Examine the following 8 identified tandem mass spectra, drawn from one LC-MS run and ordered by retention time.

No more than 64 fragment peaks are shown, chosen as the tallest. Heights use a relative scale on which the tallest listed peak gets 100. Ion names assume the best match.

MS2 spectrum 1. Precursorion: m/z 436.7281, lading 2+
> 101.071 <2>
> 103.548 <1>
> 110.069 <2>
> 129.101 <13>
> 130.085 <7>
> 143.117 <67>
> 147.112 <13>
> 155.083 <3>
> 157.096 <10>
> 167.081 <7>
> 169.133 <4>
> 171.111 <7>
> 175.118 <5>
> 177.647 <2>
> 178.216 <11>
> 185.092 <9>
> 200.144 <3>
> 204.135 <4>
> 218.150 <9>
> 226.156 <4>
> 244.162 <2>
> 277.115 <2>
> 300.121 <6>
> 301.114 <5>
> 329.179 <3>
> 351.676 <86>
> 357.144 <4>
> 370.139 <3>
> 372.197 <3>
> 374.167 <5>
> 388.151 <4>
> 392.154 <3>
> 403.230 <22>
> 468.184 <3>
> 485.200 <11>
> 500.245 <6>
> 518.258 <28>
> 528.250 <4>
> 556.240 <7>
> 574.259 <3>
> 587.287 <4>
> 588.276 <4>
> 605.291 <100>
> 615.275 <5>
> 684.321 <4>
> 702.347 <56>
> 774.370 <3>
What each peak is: 147.112 -> y1 +K; 218.150 -> y2 +A; 403.230 -> y4 +GQ; 518.258 -> y5 +D; 605.291 -> y6 +S; 702.347 -> y7 +P; 351.676 -> y7++; 171.111 -> b2 +GL; 129.101 -> y1-H2O; 130.085 -> y1-NH3; 329.179 -> y3-NH3; 500.245 -> y5-H2O; 587.287 -> y6-H2O; 684.321 -> y7-H2O; 143.117 -> a2; 157.096 -> int. PS-CO; 167.081 -> int. PS-H2O; 185.092 -> int. PS; 300.121 -> int. PSD; 301.114 -> int. DGQ; 357.144 -> int. PSDG; 485.200 -> int. PSDGQ; 556.240 -> int. PSDGQA; 101.071 -> imm Q
Peptide candidates: {"GLPSDGQAK": 0.95}
Explained intensity: 85%
Order not shown by the fragments: G1-L2, G6-Q7

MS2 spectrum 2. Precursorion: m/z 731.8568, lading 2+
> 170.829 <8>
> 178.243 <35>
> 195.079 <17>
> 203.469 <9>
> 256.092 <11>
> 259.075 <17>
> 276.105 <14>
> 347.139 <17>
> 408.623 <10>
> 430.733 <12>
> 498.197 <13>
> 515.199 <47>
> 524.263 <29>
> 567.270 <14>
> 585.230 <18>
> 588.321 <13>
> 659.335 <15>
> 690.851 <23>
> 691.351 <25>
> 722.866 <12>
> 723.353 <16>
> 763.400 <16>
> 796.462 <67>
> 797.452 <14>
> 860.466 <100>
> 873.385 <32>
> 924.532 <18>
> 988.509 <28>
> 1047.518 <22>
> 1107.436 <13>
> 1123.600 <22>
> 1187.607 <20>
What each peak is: 567.270 -> y5; 763.400 -> y7 +PV; 860.466 -> y8 +P; 430.733 -> y8++; 988.509 -> y10 +GA; 1187.607 -> y12 +AQ; 276.105 -> b2 +QM(+15.99); 347.139 -> b3 +A; 796.462 -> y8-CH4SO; 259.075 -> b2-NH3; 515.199 -> b5-NH3; 723.353 -> precursor-NH3++
Peptide candidates: {"QM(+15.99)AQGAPPVSSM(+15.99)VK": 0.90}
Explained intensity: 51%
Order not shown by the fragments: Q1-M2, G5-A6, P8-V9, S10-K14

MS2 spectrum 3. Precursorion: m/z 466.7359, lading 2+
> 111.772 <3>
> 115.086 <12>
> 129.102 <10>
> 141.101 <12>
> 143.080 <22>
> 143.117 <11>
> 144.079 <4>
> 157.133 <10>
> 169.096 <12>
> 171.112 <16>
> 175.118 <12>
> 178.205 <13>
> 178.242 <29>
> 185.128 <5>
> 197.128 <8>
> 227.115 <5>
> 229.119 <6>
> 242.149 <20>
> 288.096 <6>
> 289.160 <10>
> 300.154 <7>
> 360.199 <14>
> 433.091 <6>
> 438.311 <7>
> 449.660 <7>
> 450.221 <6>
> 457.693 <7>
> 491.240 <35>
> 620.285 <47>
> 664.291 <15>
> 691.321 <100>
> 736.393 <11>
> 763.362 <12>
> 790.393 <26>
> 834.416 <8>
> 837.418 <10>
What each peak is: 175.118 -> y1 +R; 289.160 -> y3 +GG; 360.199 -> y4 +A; 491.240 -> y5 +M; 620.285 -> y6 +E; 691.321 -> y7 +A; 790.393 -> y8 +V; 143.080 -> b2 +AA; 242.149 -> b3 +V; 115.086 -> a2; 143.117 -> int. AV-CO; 171.112 -> int. AV; 300.154 -> int. VAE
Peptide candidates: {"AAVAEMAGGR": 0.99}
Explained intensity: 61%
Order not shown by the fragments: none

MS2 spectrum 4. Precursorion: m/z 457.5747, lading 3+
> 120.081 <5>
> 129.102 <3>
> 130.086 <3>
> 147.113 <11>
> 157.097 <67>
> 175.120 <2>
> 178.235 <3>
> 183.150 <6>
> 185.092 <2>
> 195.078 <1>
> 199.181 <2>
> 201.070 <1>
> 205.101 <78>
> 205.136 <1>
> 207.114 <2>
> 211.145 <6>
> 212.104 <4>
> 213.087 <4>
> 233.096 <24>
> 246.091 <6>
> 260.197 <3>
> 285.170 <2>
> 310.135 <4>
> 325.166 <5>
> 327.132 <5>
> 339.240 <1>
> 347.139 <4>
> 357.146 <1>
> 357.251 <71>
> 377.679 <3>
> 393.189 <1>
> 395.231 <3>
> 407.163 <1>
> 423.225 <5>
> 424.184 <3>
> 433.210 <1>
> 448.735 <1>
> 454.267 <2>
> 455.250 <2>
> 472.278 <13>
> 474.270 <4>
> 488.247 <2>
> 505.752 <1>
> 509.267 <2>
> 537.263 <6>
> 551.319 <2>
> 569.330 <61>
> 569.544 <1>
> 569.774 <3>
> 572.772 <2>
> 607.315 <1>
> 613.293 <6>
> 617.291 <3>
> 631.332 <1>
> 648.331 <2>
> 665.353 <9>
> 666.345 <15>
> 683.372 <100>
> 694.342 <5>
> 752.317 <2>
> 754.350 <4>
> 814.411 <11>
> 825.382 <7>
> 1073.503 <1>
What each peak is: 175.120 -> y1 +R; 488.247 -> y4 +SPE; 617.291 -> y5 +E; 754.350 -> y6 +H; 377.679 -> y6++; 1073.503 -> y9 +YGV; 572.772 -> y10++ +A; 199.181 -> a2
Peptide candidates: {"IIAYGVHESPER": 0.90}
Explained intensity: 3%
Order not shown by the fragments: Y4-V6, S9-E11

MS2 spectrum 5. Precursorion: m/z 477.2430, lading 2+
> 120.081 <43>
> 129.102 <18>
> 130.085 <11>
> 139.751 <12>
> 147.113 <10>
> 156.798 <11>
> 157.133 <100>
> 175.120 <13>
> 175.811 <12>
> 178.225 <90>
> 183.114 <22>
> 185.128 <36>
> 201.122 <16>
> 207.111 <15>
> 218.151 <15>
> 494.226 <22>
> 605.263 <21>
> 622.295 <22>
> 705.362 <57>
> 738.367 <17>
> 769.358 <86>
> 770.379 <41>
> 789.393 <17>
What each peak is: 147.113 -> y1 +K; 218.151 -> y2 +A; 494.226 -> y4 +M(+15.99)E; 622.295 -> y5 +Q; 769.358 -> y6 +F; 185.128 -> b2 +AL; 129.102 -> y1-H2O; 130.085 -> y1-NH3; 201.122 -> y2-NH3; 605.263 -> y5-NH3; 705.362 -> y6-CH4SO; 157.133 -> a2; 120.081 -> imm F
Peptide candidates: {"ALFQM(+15.99)EAK": 0.95}
Explained intensity: 65%
Order not shown by the fragments: A1-L2, M5-E6

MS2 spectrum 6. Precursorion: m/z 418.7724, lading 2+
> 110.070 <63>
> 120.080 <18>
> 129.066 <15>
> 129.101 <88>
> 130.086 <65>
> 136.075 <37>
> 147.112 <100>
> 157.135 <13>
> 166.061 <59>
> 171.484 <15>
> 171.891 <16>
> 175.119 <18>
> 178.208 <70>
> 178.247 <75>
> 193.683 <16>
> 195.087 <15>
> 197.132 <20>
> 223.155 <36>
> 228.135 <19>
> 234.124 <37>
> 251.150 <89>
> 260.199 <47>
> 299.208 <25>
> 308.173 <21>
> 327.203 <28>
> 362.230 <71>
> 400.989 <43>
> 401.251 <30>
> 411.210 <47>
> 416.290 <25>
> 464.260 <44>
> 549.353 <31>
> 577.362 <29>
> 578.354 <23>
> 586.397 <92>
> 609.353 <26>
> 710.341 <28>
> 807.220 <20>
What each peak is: 147.112 -> y1 +K; 260.199 -> y2 +I; 416.290 -> y4 +GV; 586.397 -> y6 +GI; 362.230 -> y7++ +H; 251.150 -> b2 +LH; 308.173 -> b3 +G; 129.101 -> y1-H2O; 130.086 -> y1-NH3; 223.155 -> a2; 195.087 -> int. HG; 228.135 -> int. GIG; 327.203 -> int. GIGV; 110.070 -> imm H
Peptide candidates: {"LHGIGVIK": 0.90}
Explained intensity: 50%
Order not shown by the fragments: G5-V6

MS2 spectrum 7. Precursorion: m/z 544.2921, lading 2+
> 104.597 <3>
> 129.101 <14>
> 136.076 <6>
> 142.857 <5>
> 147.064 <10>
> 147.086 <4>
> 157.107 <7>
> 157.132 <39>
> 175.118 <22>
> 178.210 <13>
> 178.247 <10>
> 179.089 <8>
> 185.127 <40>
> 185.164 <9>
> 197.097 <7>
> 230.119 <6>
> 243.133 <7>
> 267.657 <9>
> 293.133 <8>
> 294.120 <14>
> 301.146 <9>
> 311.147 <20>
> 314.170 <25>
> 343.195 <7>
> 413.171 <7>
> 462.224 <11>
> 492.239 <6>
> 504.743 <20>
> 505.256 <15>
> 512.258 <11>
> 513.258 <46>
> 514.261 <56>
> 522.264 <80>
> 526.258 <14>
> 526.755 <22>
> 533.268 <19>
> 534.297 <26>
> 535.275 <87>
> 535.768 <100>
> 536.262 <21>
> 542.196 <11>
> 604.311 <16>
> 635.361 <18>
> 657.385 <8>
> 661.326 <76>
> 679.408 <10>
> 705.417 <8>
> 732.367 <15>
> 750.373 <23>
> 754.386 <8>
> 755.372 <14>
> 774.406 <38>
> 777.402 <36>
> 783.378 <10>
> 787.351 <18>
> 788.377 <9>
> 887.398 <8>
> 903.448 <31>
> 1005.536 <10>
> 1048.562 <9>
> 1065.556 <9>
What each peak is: 175.118 -> y1 +R; 462.224 -> y4 +EAS; 533.268 -> y5 +A; 774.406 -> y8 +VAA; 903.448 -> y9 +E; 185.127 -> b2 +LA; 314.170 -> b3 +E; 157.107 -> y1-H2O; 157.132 -> a2
Peptide candidates: {"LAEVAAAEASR": 0.90}
Explained intensity: 19%
Order not shown by the fragments: L1-A2, V4-A6, E8-S10

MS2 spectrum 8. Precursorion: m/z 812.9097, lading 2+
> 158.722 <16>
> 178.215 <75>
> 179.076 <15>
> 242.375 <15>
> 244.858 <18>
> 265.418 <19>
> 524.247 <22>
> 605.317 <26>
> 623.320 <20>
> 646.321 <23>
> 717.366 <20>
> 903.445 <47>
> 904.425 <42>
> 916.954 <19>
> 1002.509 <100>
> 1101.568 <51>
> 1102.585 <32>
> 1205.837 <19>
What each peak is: 646.321 -> y6; 717.366 -> y7 +A; 903.445 -> y8 +W; 1002.509 -> y9 +V; 1101.568 -> y10 +V; 524.247 -> b5; 623.320 -> b6 +V; 605.317 -> b6-H2O
Peptide candidates: {"EGVTHVVWAPSTGER": 0.90}
Explained intensity: 53%
Order not shown by the fragments: E1-H5, P10-R15

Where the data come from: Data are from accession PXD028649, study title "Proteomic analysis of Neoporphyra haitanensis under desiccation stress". The origin of the sample is Pyropia haitanensis. Sample details: material: thalli; treatment: hydrated (control). Proteins were proteolysed with trypsin. Spectra were recorded on Orbitrap Fusion Lumos using HCD fragmentation.